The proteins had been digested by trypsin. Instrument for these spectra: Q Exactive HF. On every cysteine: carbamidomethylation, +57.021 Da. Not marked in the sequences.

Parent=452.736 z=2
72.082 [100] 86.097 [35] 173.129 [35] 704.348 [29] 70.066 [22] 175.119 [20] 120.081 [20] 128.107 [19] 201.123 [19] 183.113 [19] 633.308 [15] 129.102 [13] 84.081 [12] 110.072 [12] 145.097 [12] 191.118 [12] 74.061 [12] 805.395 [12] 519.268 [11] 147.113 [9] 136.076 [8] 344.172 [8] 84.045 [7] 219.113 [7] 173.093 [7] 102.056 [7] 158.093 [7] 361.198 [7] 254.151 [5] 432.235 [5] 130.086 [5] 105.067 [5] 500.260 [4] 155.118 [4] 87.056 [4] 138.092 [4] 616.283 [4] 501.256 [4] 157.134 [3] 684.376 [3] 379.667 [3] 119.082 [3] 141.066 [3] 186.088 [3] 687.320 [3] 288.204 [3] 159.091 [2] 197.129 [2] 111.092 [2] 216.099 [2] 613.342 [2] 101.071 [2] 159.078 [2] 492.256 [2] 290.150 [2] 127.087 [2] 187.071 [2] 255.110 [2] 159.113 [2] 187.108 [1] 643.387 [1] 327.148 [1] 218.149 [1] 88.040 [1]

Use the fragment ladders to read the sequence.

The precursor has m/z 452.736 and charge 2+, which gives a neutral mass of 903.457 Da.

y ions: C-terminus first, starting mass water plus a proton (19.018):
y1 175.119: +156.101 = R
y2 361.198: +186.079 = W
y3 432.235: +71.037 = A
y4 519.268: +87.033 = S
y5 633.308: +114.040 = N
y6 704.348: +71.040 = A
y7 805.395: +101.047 = T
Going from the last y ion to the whole peptide (MH+): 99.07 = V

The matching sequence is VTANSAWR, which has a calculated mass of 903.456 Da.

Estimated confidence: 99%
Explained peaks:
72.082  immonium V
173.129  a(2)
704.348  y(6)
175.119  y(1)
201.123  b(2)
183.113  b(2)-18
633.308  y(5)
145.097  int TA-28
74.061  immonium T
805.395  y(7)
519.268  y(4)
344.172  y(2)-17
173.093  int TA
158.093  y(1)-17
361.198  y(2)
254.151  b(3)-18
432.235  y(3)
87.056  immonium N
616.283  y(5)-17
501.256  y(4)-18
141.066  int SA-18
186.088  int AN
687.320  y(6)-17
159.091  immonium W
159.078  int SA